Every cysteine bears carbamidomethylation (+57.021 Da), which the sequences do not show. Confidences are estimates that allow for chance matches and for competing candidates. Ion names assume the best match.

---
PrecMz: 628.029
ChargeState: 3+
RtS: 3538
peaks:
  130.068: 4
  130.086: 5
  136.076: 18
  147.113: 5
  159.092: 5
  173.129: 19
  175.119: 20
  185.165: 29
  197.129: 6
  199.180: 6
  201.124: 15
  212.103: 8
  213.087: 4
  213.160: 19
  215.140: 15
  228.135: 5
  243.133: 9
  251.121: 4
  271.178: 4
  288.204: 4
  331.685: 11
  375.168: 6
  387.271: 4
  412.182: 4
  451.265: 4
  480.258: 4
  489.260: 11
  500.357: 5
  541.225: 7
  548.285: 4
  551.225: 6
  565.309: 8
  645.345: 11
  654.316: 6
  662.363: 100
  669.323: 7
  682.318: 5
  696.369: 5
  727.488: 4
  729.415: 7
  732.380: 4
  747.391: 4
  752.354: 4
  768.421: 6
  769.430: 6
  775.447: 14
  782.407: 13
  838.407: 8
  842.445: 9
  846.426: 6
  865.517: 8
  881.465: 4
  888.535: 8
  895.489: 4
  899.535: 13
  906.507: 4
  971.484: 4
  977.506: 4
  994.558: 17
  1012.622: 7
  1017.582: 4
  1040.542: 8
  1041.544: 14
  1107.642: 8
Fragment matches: 662.363 -> y5 | 185.165 -> a2 | 175.119 -> y1 | 213.160 -> b2 | 136.076 -> immonium Y | 994.558 -> b9 | 215.140 -> int. EL-28 | 775.447 -> y6 | 331.685 -> y5^2+ | 243.133 -> int. EL | 865.517 -> b8 | 888.535 -> y7 | 565.309 -> y4 | 212.103 -> int. PN | 1107.642 -> b10 | 541.225 -> int. PDAQE | 375.168 -> int. PNY | 271.178 -> y2-17 | 213.087 -> int. PD | 412.182 -> int. PDAQ | 288.204 -> y2 | 1017.582 -> y8 | 451.265 -> y3 | 548.285 -> y4-17
Top candidate: VLIKPDAQELIPNYLR
Probability: 90%
Share of listed intensity explained: 55%; Backbone bonds with an ion: 9 of 15; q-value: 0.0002; Neutral mass: 1881.065 Da

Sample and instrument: Proteins were subjected to digestion with trypsin. Fragmentation = HCD.